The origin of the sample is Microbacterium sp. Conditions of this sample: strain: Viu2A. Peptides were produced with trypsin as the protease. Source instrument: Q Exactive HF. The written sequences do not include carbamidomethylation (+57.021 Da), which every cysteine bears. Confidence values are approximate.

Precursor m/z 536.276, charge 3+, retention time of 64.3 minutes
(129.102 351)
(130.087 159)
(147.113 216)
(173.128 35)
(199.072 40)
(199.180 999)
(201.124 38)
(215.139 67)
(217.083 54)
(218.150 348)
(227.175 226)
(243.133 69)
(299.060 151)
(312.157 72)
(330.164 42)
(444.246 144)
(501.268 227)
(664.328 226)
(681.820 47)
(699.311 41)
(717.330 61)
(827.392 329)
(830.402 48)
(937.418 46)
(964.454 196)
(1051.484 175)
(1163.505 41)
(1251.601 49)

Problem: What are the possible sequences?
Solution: ILESLSHYYGPEAK
P(correct): 0.99

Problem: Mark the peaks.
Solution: 147.113 -> y1, 218.150 -> y2, 444.246 -> y4, 501.268 -> y5, 664.328 -> y6, 827.392 -> y7, 964.454 -> y8, 1051.484 -> y9, 1251.601 -> y11, 227.175 -> b2, 129.102 -> y1-H2O, 130.087 -> y1-NH3, 201.124 -> y2-NH3, 330.164 -> y3-NH3, 681.820 -> y12-H2O++, 199.180 -> a2, 199.072 -> int. ES-H2O, 215.139 -> int. LE-CO, 217.083 -> int. ES, 243.133 -> int. LE

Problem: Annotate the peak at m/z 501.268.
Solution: m/z 501.268 represents y5, namely the last 5 residues (GPEAK), charge 1+.

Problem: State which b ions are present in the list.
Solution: b2.

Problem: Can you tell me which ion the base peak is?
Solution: The signal at m/z 199.180 is annotated a2: the first 2 residues (IL), charge 1+, minus CO.

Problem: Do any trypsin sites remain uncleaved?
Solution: Zero missed sites.